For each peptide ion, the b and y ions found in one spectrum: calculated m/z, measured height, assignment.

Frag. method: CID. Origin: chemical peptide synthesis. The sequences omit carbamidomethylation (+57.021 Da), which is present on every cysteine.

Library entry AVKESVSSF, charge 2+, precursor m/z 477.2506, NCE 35
166.086 (290) = y1
171.113 (180) = b2
253.118 (280) = y2
299.208 (50) = b3
340.150 (390) = y3
394.711 (30) = b8^2+
428.250 (50) = b4
439.219 (110) = y4
441.732 (30) = y8^2+
515.282 (140) = b5
526.251 (40) = y5
614.351 (610) = b6
655.293 (220) = y6
701.383 (320) = b7
783.388 (1000) = y7
788.415 (430) = b8

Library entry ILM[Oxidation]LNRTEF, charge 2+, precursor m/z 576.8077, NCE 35
166.086 (30) = y1
227.175 (130) = b2
276.642 (50) = y4^2+
295.129 (40) = y2
374.211 (210) = b3
379.223 (30) = b6^2+
396.177 (50) = y3
429.747 (90) = b7^2+
463.724 (210) = y7^2+
487.295 (90) = b4
494.268 (1000) = b8^2+
520.266 (200) = y8^2+
552.278 (110) = y4
601.338 (60) = b5
666.321 (250) = y5
757.439 (170) = b6
779.405 (420) = y6
858.487 (210) = b7
926.440 (530) = y7
987.529 (300) = b8
1039.524 (30) = y8

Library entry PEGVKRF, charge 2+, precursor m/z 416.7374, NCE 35
166.086 (30) = y1
227.103 (310) = b2
284.124 (60) = b3
303.690 (120) = y5^2+
322.187 (70) = y2
334.198 (150) = b6^2+
368.211 (200) = y6^2+
383.193 (150) = b4
450.282 (170) = y3
511.287 (20) = b5
549.351 (40) = y4
606.372 (1000) = y5
735.415 (180) = y6

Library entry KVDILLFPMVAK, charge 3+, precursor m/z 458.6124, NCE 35
159.113 (20) = y3^2+
218.150 (10) = y2
228.171 (20) = b2
273.159 (310) = y5^2+
285.186 (70) = b5^2+
317.218 (10) = y3
341.729 (320) = b6^2+
343.198 (20) = b3
346.694 (390) = y6^2+
403.236 (200) = y7^2+
415.263 (620) = b7^2+
448.259 (420) = y4
545.312 (1000) = y5
569.366 (500) = b5
573.833 (10) = y10^2+
578.844 (20) = b10^2+
614.362 (30) = b11^2+
682.450 (670) = b6
692.380 (420) = y6
805.464 (130) = y7
829.518 (160) = b7